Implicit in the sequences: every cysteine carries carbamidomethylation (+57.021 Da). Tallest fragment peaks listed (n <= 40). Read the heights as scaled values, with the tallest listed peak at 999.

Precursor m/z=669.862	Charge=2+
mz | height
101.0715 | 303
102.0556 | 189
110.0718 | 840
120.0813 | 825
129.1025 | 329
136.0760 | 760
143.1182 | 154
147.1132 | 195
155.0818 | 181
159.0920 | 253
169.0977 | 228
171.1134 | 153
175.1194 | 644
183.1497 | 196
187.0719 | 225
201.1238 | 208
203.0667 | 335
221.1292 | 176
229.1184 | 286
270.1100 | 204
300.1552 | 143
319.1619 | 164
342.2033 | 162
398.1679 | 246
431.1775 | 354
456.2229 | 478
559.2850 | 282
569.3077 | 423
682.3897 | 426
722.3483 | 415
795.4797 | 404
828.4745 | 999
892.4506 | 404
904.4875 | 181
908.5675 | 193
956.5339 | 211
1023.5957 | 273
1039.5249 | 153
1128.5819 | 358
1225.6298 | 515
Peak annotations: 147.1132 (y1); 319.1619 (y3); 456.2229 (y4); 569.3077 (y5); 682.3897 (y6); 795.4797 (y7); 908.5675 (y8); 1023.5957 (y9); 203.0667 (b2); 431.1775 (b4); 129.1025 (y1-H2O); 342.2033 (LDL internal); 110.0718 (immonium H)
Proposed sequence: SDLDLLLLHDGK [fairly confident, 90%]
Elemental formula: C59H99N15O20
Theoretical neutral mass: 1337.7191 Da
Intensity explained: 34%
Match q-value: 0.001
Source protein: Bifunctional uridylyltransferase/uridylyl-removing enzyme (glnD, A0ABY3YYZ4)
Position in protein: 310-321
Protein's organism: Streptomyces rimosus
Precursor neutral mass: 1337.709 Da
Stretches of unproven order: S1-D2, D10-G11

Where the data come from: In terms of species, the sample is from Streptomyces rimosus subsp. rimosus. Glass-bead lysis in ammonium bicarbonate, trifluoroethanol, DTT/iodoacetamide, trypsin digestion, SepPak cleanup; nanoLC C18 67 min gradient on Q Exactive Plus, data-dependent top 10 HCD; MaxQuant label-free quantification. Conditions of this sample: material: cells. The protein sample was treated with trypsin for digestion. Fragment peaks have been charge-reduced to 1+ wherever their charge could be determined.